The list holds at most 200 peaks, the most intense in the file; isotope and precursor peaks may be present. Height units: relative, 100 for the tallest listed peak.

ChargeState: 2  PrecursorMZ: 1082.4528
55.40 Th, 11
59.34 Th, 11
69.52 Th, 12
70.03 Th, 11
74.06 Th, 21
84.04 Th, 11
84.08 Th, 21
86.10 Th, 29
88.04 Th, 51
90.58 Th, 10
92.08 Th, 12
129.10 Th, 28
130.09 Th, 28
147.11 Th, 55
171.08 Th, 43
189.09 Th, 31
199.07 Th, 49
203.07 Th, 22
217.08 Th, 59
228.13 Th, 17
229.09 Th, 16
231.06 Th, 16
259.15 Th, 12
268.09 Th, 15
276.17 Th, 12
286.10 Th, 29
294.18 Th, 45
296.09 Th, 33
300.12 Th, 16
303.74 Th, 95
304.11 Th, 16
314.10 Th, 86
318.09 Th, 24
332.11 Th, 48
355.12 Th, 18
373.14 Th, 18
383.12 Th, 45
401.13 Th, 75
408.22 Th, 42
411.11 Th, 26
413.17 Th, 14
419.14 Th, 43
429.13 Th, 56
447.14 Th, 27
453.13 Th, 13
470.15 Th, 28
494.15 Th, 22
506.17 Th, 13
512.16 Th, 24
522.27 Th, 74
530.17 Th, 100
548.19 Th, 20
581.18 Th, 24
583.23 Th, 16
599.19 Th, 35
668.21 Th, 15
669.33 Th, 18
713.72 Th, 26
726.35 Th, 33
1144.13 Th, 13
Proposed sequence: ESDDTSSLGSDENTGFNNFK
Conf.: 0.99
Molecular formula: C88H130N24O40; Precursor error: +1.6 ppm; Bonds covered: 10 of 19; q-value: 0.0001; Measured neutral mass: 2162.891 Da; Residues the ladder does not order: E1-S2, S6-T14
Assignments: 147.11 (y1); 294.18 (y2); 408.22 (y3); 522.27 (y4); 669.33 (y5); 726.35 (y6); 217.08 (b2); 332.11 (b3); 447.14 (b4); 548.19 (b5); 129.10 (y1-H2O); 130.09 (y1-NH3); 276.17 (y2-H2O); 199.07 (b2-H2O); 314.10 (b3-H2O); 429.13 (b4-H2O); 530.17 (b5-H2O); 189.09 (a2); 304.11 (a3); 419.14 (a4); 203.07 (int SD); 229.09 (int NN); 231.06 (int DD); 318.09 (int SDD); 74.06 (T immonium); 84.04 (E-H2O immonium); 84.08 (K-NH3 immonium); 86.10 (L/I immonium); 88.04 (D immonium)

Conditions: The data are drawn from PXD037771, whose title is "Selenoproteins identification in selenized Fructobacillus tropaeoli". In terms of species, the sample is from Fructobacillus tropaeoli. Digestion of the proteins employed trypsin. Instrument: Q Exactive HF; fragmentation: HCD.